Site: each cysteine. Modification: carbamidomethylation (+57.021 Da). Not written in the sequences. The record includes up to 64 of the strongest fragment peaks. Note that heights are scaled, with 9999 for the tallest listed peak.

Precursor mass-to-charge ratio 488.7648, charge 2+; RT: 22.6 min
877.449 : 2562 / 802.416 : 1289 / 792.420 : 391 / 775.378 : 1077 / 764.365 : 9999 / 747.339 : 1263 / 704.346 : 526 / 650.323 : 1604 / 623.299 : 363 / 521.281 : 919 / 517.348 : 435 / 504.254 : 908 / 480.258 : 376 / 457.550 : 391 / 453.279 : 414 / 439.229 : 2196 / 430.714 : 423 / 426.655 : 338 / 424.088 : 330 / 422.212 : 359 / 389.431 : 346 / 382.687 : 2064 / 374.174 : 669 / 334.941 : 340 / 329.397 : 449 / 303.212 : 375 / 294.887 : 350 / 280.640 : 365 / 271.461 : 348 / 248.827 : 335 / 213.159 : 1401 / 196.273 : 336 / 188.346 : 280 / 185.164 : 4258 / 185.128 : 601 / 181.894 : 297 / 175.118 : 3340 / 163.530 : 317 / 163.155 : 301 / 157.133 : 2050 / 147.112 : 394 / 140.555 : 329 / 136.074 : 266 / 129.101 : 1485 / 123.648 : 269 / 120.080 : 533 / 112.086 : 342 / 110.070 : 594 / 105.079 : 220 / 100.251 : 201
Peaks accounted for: 175.12 is y1 +R; 303.21 is y2 +K; 521.28 is y3 +W(+31.99); 650.32 is y4 +E; 764.37 is y5 +N; 382.69 is y5++; 877.45 is y6 +L; 439.23 is y6++; 213.16 is b2 +VL; 504.25 is y3-NH3; 747.34 is y5-NH3; 374.17 is y5-NH3++; 430.71 is y6-NH3++; 185.16 is a2; 112.09 is imm R-NH3
Best candidate: VLNEW(+31.99)KR, 0.90
Modifications: dioxidation on W5
Theoretical neutral mass: 975.5138 Da
Intensity explained: 65%
Bonds covered: 6 of 6
Protein: Multicopper oxidase, type 3 (Fjoh_3078, A5FFC4)
Protein positions: 316-322
Taxon: Flavobacterium johnsoniae
Observed mass: 975.515 Da
Order not shown by the fragments: none

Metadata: This sample is of Flavobacterium johnsoniae UW101 origin. Sample details: strain: UW101; extract: SDS-PAGE gel bands, trypsin digest. Protease: trypsin. Recorded on Orbitrap Fusion Lumos.